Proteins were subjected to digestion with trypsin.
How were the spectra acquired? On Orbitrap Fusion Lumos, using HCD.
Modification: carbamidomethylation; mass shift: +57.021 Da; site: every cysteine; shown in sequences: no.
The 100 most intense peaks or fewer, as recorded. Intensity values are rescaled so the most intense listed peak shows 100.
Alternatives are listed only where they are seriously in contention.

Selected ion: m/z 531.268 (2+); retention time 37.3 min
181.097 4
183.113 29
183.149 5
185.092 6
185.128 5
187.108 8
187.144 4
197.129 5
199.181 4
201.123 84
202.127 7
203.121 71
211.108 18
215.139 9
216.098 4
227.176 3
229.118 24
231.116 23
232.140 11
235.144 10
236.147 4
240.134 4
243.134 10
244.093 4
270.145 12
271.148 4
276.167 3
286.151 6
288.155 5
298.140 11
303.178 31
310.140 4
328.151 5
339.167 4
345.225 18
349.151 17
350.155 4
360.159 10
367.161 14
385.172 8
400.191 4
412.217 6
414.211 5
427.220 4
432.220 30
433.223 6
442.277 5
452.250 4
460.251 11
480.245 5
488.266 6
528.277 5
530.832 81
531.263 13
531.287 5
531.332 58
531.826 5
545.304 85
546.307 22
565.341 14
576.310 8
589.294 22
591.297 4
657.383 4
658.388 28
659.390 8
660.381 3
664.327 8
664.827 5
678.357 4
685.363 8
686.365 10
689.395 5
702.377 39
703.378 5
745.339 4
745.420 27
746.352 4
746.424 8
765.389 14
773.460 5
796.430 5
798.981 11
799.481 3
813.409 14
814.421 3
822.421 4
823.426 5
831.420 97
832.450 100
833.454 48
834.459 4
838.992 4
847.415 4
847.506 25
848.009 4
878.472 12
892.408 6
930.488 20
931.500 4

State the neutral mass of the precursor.
Subtract 1.00728 from the m/z and multiply the result by 2: 1060.521 Da.

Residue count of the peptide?
9 residues.

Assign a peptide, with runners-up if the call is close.
MVELEDLGR (99%)

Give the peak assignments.
  203.121 a(2)
  231.116 b(2)
  232.140 y(2)
  345.225 y(3)
  360.159 b(3)
  460.251 y(4)
  589.294 y(5)
  702.377 y(6)
  703.378 y(6) iso1
  813.409 y(7)-18
  831.420 y(7)
  930.488 y(8)
  931.500 y(8) iso1

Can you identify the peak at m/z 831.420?
Ion y(7) is the peak at m/z 831.420: the last 7 residues (ELEDLGR), charge 1+.